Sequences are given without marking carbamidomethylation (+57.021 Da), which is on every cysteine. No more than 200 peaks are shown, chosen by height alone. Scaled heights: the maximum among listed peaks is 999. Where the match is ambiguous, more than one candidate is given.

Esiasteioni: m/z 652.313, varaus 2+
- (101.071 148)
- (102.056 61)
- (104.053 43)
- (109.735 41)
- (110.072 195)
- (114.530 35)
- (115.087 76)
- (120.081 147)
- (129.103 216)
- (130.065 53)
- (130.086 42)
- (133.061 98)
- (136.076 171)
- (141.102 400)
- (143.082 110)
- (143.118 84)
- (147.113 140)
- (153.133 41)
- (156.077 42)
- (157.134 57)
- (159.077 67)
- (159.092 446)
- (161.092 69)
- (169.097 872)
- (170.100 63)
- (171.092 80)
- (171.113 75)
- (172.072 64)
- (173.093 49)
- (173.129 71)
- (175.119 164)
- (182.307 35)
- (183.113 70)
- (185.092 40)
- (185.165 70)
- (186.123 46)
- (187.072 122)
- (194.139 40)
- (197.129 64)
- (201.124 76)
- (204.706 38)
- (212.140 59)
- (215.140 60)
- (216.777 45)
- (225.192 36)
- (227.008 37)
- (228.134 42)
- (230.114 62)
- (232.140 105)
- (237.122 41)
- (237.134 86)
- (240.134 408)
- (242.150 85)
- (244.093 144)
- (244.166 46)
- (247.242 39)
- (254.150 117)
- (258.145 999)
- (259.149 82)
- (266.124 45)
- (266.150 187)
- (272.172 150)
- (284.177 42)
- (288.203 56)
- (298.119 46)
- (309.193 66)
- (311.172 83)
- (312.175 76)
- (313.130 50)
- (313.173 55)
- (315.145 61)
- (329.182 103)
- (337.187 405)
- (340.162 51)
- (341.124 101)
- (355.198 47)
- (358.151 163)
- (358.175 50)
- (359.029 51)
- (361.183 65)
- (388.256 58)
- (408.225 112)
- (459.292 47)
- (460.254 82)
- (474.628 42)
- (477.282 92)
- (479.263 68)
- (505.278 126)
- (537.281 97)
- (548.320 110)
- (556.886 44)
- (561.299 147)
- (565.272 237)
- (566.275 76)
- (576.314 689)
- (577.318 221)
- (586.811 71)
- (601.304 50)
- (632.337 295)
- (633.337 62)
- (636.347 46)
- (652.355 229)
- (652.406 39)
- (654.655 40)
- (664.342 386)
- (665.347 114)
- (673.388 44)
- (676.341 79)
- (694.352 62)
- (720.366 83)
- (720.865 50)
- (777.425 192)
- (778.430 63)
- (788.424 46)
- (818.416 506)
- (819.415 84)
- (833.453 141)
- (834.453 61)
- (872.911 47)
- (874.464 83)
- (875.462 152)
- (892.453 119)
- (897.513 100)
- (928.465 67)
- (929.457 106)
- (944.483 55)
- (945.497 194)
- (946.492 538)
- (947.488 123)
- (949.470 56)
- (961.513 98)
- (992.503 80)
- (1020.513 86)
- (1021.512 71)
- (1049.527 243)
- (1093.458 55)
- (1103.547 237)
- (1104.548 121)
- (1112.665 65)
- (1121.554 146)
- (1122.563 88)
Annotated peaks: 101.071 = immonium Q, 102.056 = immonium E, 159.092 = immonium W, 172.072 = b2, 175.119 = y1, 232.140 = y2, 341.124 = b3-17, 358.151 = b3, 361.183 = y3, 460.254 = y4, 561.299 = y5, 632.337 = y6, 633.337 = y6 13C, 818.416 = y7, 819.415 = y7 13C, 928.465 = y8-18
Proposed sequence: NGWQWATVEGR, probability 99%
Molecular formula: C58H82N18O17; Monoisotopic mass: 1302.6105 Da; Intensity explained: 15%; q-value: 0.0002; Taxon: Mycobacterium tuberculosis; Neutral mass: 1302.611 Da

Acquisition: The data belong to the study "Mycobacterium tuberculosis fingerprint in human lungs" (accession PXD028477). Organisms in this study: Homo sapiens and Mycobacterium tuberculosis H37Rv. The sample: material: exhaled breath condensate; extract: total protein, trypsin digest. Enzymatic digestion was performed using trypsin. Instrument | Q Exactive HF-X.